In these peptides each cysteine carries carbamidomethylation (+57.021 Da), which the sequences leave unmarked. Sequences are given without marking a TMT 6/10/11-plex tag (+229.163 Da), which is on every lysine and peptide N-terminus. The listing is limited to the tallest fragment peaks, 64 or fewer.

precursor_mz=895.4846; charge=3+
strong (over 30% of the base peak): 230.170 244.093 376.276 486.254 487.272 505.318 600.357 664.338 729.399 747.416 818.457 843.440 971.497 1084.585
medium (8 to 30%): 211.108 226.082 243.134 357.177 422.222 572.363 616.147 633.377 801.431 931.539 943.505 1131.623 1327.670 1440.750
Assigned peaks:
m/z 376.276: y1 +K
m/z 505.318: y2 +E
m/z 633.377: y3 +Q
m/z 747.416: y4 +N
m/z 818.457: y5 +A
m/z 931.539: y6 +I
m/z 1131.623: y8 +AE
m/z 487.272: b2 +EQ
m/z 600.357: b3 +L
m/z 729.399: b4 +E
m/z 843.440: b5 +N
m/z 971.497: b6 +Q
m/z 1084.585: b7 +L
m/z 1327.670: b9 +NE
m/z 1440.750: b10 +L
m/z 801.431: y5-NH3
m/z 572.363: a3
m/z 943.505: a6
m/z 226.082: internal-EN-H2O
m/z 243.134: internal-LE
m/z 244.093: internal-EN
m/z 357.177: internal-LEN
m/z 230.170: whole tag
Top hit: EQLENQLNELLAEIANQEK [firm, 99%]
Mods: only the fixed ones
Molecular formula: C110[13C]8H196N28[15N]2O40
Precursor error: -4.3 ppm
Explained intensity: 84%
Bonds covered: 15 of 18
Observed mass: 2683.432 Da
Order taken from the database: E1-Q2, N8-E9, A12-E13

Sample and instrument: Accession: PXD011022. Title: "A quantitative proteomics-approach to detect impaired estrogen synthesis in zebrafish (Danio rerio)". The sample material stems from Danio rerio. The sample: material: testis; time: 21 days exposure. Digested with trypsin. Instrument: Q Exactive.